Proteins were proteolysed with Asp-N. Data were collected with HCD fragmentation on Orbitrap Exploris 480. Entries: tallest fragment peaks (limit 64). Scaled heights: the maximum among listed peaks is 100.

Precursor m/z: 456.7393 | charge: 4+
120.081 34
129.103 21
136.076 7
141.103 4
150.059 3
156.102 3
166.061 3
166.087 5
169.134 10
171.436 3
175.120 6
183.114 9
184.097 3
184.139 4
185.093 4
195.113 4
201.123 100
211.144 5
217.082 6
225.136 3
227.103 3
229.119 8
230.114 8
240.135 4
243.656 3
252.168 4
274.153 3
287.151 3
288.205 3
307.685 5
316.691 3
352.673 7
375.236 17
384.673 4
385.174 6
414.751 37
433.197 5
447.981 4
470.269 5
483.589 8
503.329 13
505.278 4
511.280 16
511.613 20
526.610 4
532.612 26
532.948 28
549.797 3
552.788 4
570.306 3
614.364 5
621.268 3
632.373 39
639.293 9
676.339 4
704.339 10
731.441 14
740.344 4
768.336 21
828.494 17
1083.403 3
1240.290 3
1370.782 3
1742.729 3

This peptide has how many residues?
15 residues long.

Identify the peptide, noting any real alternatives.
DLFRSTM(+15.99)EPVEKSLR
Conf.: 99%

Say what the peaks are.
F immonium (120.081); y1 (175.120); a2 (201.123); int(EP) (227.103); b2 (229.119); y4-NH3^2 (243.656); y4^2 (252.168); y2 (288.205); y5-H2O^2 (307.685); y5^2 (316.691); y3 (375.236); y7^2 (414.751); y8-H2O^2 (470.269); y12^3 (483.589); y4 (503.329); y13^3 (532.612); y13^3 M+1 (532.948); y9^2 (552.788); y14^3 (570.306); y5-H2O (614.364); y5 (632.373); y6 (731.441); y7 (828.494)

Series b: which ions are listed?
b2.

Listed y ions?
y1, y2, y3, y4, y5, y6, y7, y9, y12, y13 and y14.